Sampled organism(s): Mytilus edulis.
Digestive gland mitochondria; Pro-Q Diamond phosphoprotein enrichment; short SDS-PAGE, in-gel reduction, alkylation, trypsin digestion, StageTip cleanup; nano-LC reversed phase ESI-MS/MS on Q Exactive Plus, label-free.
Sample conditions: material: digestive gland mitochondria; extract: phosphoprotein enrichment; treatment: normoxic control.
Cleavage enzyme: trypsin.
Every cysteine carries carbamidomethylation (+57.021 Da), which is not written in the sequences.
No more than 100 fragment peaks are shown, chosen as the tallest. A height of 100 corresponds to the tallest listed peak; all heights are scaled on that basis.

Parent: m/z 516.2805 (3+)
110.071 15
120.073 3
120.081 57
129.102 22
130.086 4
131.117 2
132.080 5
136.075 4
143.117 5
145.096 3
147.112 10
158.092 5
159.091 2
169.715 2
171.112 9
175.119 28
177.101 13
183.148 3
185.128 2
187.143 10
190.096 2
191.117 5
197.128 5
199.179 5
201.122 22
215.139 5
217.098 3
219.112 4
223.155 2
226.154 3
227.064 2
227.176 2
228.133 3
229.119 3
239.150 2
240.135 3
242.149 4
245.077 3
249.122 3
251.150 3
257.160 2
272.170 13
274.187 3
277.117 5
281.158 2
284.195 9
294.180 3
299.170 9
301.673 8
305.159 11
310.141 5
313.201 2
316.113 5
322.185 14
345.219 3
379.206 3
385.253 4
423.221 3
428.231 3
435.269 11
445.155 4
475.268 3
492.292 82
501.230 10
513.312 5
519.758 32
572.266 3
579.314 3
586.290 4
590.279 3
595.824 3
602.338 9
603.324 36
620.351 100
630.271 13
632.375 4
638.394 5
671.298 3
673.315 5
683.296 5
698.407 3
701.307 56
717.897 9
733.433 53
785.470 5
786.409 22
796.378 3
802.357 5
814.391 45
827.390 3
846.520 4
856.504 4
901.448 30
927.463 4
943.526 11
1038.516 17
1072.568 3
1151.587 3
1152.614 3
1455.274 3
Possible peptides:
* KQEDEAIIQGLFR, confident, 99%
Explained intensity: 62% | Bond coverage: 10 of 12 | Residues whose order the peaks leave open: K1-Q2, E3-D4
Peaks accounted for:
m/z 120.081: b2-H2O++
m/z 158.092: y1-NH3+
m/z 175.119: y1+
m/z 185.128: internal AI
m/z 199.179: internal II-CO
m/z 227.064: internal ED-H2O
m/z 227.176: internal II
m/z 239.150: b2-H2O+
m/z 240.135: b2-NH3+
m/z 242.149: internal IQ
m/z 245.077: internal ED
m/z 257.160: b2+
m/z 299.170: internal IQG
m/z 305.159: y2-NH3+
m/z 316.113: internal DEA
m/z 322.185: y2+
m/z 435.269: y3+
m/z 445.155: internal EDEA
m/z 475.268: y4-NH3+
m/z 492.292: y4+
m/z 501.230: b4+
m/z 519.758: b9-NH3++
m/z 603.324: y5-NH3+
m/z 620.351: y5+
m/z 630.271: b5+
m/z 673.315: a6+
m/z 683.296: b6-H2O+
m/z 701.307: b6+
m/z 733.433: y6+
m/z 796.378: b7-H2O+
m/z 814.391: b7+
m/z 846.520: y7+
m/z 1038.516: b9-NH3+
Another precursor seems to contribute: LGLLLHDCLQIPR [z=3] - b2+ 171.112, y2+ 272.170, b3+ 284.195, y3+ 385.253, y4+ 513.312, y7+ 901.448